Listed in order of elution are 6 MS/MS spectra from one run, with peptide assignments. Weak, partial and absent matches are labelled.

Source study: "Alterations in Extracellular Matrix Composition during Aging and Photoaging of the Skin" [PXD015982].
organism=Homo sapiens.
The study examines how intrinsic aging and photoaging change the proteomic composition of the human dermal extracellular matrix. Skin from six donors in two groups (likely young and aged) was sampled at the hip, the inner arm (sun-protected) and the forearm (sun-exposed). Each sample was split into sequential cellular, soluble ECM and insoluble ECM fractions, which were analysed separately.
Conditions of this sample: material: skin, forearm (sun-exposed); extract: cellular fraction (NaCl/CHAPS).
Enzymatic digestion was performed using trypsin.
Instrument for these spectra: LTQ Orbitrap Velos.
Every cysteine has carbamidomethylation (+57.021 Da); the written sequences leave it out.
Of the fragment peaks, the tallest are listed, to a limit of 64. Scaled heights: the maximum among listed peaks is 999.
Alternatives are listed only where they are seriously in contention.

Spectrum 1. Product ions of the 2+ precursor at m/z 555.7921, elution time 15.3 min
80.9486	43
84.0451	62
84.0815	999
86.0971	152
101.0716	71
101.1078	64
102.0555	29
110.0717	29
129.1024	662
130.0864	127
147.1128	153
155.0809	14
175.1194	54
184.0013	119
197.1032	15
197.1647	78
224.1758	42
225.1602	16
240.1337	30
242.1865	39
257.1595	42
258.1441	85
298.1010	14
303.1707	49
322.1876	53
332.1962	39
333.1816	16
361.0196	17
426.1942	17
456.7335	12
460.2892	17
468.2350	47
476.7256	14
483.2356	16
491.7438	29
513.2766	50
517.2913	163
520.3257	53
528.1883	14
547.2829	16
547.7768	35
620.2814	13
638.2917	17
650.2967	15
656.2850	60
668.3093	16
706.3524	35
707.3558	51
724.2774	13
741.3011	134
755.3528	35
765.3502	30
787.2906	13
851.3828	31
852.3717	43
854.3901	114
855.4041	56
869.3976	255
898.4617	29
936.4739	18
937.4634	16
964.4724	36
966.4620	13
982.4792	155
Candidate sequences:
#1 KLNVTEQEK + a sodium ion in place of a proton (+21.982 Da) (site open) [85%]
Interpreted peaks:
m/z 84.0815: K-NH3 immonium
m/z 129.1024: y1-H2O
m/z 869.3976: y7
m/z 982.4792: y8
m/z 147.1128: y1
m/z 86.0971: L/I immonium
m/z 130.0864: y1-NH3
m/z 101.0716: Q immonium
m/z 101.1078: a1
m/z 84.0451: E-H2O immonium
m/z 656.2850: y5
m/z 852.3717: y7-NH3
m/z 224.1758: b2-H2O
m/z 242.1865: b2
m/z 964.4724: b8
m/z 755.3528: y6
m/z 851.3828: y7-H2O
m/z 491.7438: y8^2
m/z 102.0555: E immonium
m/z 936.4739: a8
m/z 426.1942: y3
m/z 547.2829: precursor-NH3^2
m/z 483.2356: y8-NH3^2
m/z 225.1602: b2-NH3

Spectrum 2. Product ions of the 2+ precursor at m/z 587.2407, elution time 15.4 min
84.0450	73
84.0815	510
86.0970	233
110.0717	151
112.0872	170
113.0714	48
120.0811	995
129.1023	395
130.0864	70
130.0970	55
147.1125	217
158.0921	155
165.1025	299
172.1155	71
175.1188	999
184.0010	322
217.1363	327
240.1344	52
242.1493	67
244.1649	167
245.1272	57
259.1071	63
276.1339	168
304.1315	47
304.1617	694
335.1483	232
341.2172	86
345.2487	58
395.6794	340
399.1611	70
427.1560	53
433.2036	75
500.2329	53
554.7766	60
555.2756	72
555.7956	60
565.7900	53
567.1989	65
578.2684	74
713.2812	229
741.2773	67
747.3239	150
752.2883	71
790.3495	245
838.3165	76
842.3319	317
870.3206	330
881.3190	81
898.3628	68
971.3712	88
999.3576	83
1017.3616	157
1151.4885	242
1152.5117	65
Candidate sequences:
#1 FQEGQEEER plus a sodium ion in place of a proton (+21.982 Da), site not determined [90%]
Interpreted peaks:
m/z 175.1188: y1
m/z 120.0811: F immonium
m/z 304.1617: y2
m/z 870.3206: b7
m/z 842.3319: a7
m/z 713.2812: a6
m/z 112.0872: R-NH3 immonium
m/z 276.1339: b2
m/z 158.0921: y1-NH3
m/z 747.3239: y6
m/z 971.3712: a8
m/z 999.3576: b8
m/z 881.3190: y7-NH3
m/z 433.2036: y3
m/z 84.0450: E-H2O immonium
m/z 399.1611: a3
m/z 898.3628: y7
m/z 741.2773: b6
m/z 259.1071: b2-NH3
m/z 427.1560: b3

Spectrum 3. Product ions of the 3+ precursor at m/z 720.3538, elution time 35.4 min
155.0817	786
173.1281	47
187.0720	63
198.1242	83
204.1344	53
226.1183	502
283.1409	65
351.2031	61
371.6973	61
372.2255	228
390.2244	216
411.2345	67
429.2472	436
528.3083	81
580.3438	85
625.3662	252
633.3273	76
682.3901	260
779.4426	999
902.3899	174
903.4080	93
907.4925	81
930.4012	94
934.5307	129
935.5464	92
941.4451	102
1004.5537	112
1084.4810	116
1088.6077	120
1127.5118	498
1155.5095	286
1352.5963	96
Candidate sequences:
#1 ENGSPGAPGAPGHPGPPGPVGPAGK [90%]
Precursor error: -7.4 ppm
Residues whose order the peaks leave open: E1-P16, P22-A23, G24-K25
Interpreted peaks:
m/z 779.4426: y9
m/z 226.1183: internal PGA
m/z 429.2472: y5
m/z 682.3901: y8
m/z 625.3662: y7
m/z 372.2255: y4
m/z 390.2244: y9^2
m/z 528.3083: y6
m/z 283.1409: internal GAPG
m/z 351.2031: internal PGPV
m/z 204.1344: y2

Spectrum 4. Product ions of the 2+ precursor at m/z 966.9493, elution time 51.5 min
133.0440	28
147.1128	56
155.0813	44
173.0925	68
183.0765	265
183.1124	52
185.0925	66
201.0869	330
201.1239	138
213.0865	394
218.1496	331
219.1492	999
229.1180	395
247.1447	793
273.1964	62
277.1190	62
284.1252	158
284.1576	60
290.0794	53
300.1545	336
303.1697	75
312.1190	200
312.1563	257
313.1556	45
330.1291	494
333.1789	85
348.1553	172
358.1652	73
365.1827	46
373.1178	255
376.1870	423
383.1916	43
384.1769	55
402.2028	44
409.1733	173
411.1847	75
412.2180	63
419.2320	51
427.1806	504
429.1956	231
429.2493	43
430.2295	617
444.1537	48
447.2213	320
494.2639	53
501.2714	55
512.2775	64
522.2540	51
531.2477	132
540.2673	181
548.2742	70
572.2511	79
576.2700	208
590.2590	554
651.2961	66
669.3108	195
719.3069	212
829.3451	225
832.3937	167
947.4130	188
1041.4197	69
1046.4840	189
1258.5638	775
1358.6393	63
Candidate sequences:
#1 FVEAEVPDVDLECPDAK [99%]
Precursor error: +0.9 ppm
Residues whose order the peaks leave open: F1-V2, P7-D8
Interpreted peaks:
m/z 219.1492: a2
m/z 247.1447: b2
m/z 1258.5638: y11
m/z 430.2295: y4
m/z 590.2590: y5
m/z 427.1806: internal PDVD
m/z 330.1291: internal EAE
m/z 376.1870: b3
m/z 229.1180: internal VE
m/z 213.0865: internal PD
m/z 300.1545: internal VEA
m/z 218.1496: y2
m/z 201.0869: internal EA
m/z 447.2213: b4
m/z 183.0765: internal EA-H2O
m/z 312.1563: internal VPD
m/z 373.1178: internal CPD
m/z 429.1956: internal VEAE
m/z 719.3069: y6
m/z 576.2700: b5
m/z 312.1190: internal EAE-H2O
m/z 669.3108: internal PDVDLE
m/z 1046.4840: y9
m/z 947.4130: y8
m/z 540.2673: internal PDVDL
m/z 832.3937: y7
m/z 284.1252: internal PDA
m/z 201.1239: y2-NH3
m/z 333.1789: y3
m/z 572.2511: y5-H2O
m/z 548.2742: a5
m/z 173.0925: internal EA-CO
m/z 185.0925: internal PD-CO
m/z 412.2180: y4-H2O
m/z 147.1128: y1
m/z 290.0794: internal EC
m/z 419.2320: a4
m/z 444.1537: internal CPDA
m/z 133.0440: C(cam) immonium

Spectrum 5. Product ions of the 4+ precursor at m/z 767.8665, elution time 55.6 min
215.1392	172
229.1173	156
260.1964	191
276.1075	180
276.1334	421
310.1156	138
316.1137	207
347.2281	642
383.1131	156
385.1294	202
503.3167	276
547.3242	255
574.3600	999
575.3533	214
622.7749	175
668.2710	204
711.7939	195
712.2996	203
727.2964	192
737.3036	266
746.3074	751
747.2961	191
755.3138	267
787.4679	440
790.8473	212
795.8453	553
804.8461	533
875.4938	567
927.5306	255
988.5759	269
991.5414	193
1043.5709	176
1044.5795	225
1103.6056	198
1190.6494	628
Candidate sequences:
#1 SCHGWVLGEHGDSSVPVWSGM[+15.9949]NVAGVSLK [60%]
#2 SCHGWVLGEHGDSSVP[+15.9949]VWSGMNVAGVSLK [15%]
#3 SCHGWVLGEHGDSSVPVW[+15.9949]SGMNVAGVSLK [15%]
The doubt is over which residue is modified.
Interpreted peaks (best match):
m/z 574.3600: y6
m/z 746.3074: b14-H2O^2
m/z 347.2281: y3
m/z 795.8453: b15-H2O^2
m/z 804.8461: b15^2
m/z 787.4679: y8
m/z 503.3167: y5
m/z 755.3138: b14^2
m/z 927.5306: y10-CH4SO
m/z 668.2710: b12^2
m/z 712.2996: b13^2 iso1
m/z 385.1294: b3
m/z 711.7939: b13^2
m/z 727.2964: b6
m/z 260.1964: y2
m/z 215.1392: y4-NH3^2
m/z 310.1156: internal HGD

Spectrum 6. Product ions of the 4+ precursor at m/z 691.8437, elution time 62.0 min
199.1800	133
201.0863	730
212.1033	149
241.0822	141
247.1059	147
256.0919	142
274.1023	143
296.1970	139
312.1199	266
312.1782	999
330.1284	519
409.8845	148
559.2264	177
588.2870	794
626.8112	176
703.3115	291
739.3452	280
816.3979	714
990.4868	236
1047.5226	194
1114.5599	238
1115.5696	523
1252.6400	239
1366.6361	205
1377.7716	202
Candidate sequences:
#1 ASAEEAIIGTDVLQDHNAILDFEHR [90%]
Precursor error: -0.3 ppm
Residues whose order the peaks leave open: A1-A6, G9-Q14, D15-H16, N17-I19, F22-E23, H24-R25
Interpreted peaks:
m/z 312.1782: y2
m/z 588.2870: y4
m/z 201.0863: internal AE
m/z 816.3979: y6
m/z 330.1284: internal AEE
m/z 703.3115: y5
m/z 739.3452: y12-NH3^2
m/z 312.1199: internal AEE-H2O
m/z 1252.6400: b13-H2O
m/z 1114.5599: y9
m/z 990.4868: y17^2
m/z 1366.6361: y11
m/z 559.2264: b6
m/z 212.1033: b3-H2O
m/z 274.1023: internal GTD
m/z 256.0919: internal GTD-H2O